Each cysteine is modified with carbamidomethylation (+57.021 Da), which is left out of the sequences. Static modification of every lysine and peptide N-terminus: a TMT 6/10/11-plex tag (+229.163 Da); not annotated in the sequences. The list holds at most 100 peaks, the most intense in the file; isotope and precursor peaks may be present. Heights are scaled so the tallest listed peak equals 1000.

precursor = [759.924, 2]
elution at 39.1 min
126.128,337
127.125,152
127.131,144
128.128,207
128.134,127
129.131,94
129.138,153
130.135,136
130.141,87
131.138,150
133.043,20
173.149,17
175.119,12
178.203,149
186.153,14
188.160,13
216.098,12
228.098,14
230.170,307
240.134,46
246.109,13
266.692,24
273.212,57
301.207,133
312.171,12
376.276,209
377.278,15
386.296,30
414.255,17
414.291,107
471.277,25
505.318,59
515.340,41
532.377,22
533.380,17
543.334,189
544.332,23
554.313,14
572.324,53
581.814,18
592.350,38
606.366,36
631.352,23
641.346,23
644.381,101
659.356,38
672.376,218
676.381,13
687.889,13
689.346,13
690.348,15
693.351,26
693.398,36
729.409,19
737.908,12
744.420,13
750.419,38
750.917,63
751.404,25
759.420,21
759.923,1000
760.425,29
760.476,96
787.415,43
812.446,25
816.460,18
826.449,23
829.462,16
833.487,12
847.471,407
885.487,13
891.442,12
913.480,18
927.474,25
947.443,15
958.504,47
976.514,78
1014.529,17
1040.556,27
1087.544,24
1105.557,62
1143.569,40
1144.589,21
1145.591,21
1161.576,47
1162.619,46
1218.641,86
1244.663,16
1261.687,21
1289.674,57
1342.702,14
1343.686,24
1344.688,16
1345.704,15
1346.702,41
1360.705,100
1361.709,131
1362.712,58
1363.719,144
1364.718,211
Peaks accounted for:
| m/z | ion |
|---|---|
| 376.276 | y1 +K |
| 505.318 | y2 +E |
| 606.366 | y3 +T |
| 693.398 | y4 +S |
| 750.419 | y5 +G |
| 847.471 | y6 +P |
| 976.514 | y7 +E |
| 1105.557 | y8 +E |
| 1218.641 | y9 +L |
| 301.207 | b1 +A |
| 414.291 | b2 +L |
| 543.334 | b3 +E |
| 672.376 | b4 +E |
| 826.449 | b6 +PG |
| 913.480 | b7 +S |
| 1014.529 | b8 +T |
| 1143.569 | b9 +E |
| 829.462 | y6-H2O |
| 958.504 | y7-H2O |
| 1087.544 | y8-H2O |
| 273.212 | a1 |
| 386.296 | a2 |
| 515.340 | a3 |
| 644.381 | a4 |
| 885.487 | a7 |
| 750.917 | p-H2O++ |
| 751.404 | p-NH3++ |
| 759.923 | p++ |
| 228.098 | internal GST-H2O |
| 246.109 | internal GST |
| 230.170 | whole tag |
| 126.128 | tag reporter |
| 127.125 | tag reporter |
| 127.131 | tag reporter |
| 128.128 | tag reporter |
| 128.134 | tag reporter |
| 129.131 | tag reporter |
| 129.138 | tag reporter |
| 130.135 | tag reporter |
| 130.141 | tag reporter |
| 131.138 | tag reporter |
| 377.278 | y1 isotope |
| 760.425 | p++ isotope |
Peptide matches:
1) ALEEPGSTEK (0.99)
PTMs: only the fixed ones; Calculated monoisotopic mass: 1517.8343 Da; Share of listed intensity explained: 72%; Bonds covered: 9 of 9; Protein match: MKIAA3013 protein (Scaf11, Q6ZPE9); Protein's organism: Mus musculus; Neutral mass: 1517.833 Da; Residues whose order the peaks leave open: none
Likely interfering peptide: PSGTSQCEDGSAGGFQHLDM[Oxidation]HSEK (4+, m/z 759.85): b2 414.255, b3 471.277, b4 572.324, y3 592.350, b5 659.356, y4 729.409, b6 787.415, b7 947.443

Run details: Biological source: Mus musculus. Conditions of this sample: run type: fraction series; material: liver; genotype: Hlcs floxed; time: 24 h fasted; tmt mix: eGFP-injected control and iCre-injected Hlcs liver knockout; fraction: 20. Digested with trypsin. Instrument = Orbitrap Fusion Lumos; fragmentation = HCD.